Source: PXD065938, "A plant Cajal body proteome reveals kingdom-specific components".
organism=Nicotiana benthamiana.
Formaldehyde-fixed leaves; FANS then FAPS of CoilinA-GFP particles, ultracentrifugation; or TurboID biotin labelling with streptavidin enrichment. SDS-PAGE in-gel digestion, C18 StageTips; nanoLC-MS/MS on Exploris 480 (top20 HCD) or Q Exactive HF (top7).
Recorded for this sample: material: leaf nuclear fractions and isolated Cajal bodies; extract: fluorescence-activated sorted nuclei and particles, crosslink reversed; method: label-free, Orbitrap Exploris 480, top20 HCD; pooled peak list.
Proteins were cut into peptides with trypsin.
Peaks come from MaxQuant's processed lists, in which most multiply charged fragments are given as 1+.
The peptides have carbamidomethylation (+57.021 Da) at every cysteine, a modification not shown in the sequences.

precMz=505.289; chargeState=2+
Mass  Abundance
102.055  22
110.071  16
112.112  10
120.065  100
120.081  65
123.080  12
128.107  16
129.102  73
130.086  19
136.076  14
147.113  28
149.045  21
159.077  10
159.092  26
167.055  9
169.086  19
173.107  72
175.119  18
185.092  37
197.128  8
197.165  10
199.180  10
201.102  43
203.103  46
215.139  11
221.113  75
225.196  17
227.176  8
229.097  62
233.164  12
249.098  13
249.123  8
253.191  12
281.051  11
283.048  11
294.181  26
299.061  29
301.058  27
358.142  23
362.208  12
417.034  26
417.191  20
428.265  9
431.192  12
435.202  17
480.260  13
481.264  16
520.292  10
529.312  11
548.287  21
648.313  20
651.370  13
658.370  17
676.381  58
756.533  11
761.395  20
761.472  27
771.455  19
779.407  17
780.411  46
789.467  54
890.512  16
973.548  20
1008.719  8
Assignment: KIWTFITT (favoured, 75%) or KLWTFITT (outside chance, 25%)
Assignments, taking the likeliest candidate: y1-H2O at 102.055 | y1 at 120.065 | imm. F at 120.081 | imm. W at 159.092 | y2-H2O at 203.103 | y2 at 221.113 | int. TFI at 362.208 | int. WTF-H2O at 417.191 | b3 at 428.265 | int. WTF at 435.202 | y4 at 481.264 | b4 at 529.312 | int. IWTF at 548.287 | b5-H2O at 658.370 | b5 at 676.381 | a6 at 761.472 | b6-H2O at 771.455 | b6 at 789.467 | b7 at 890.512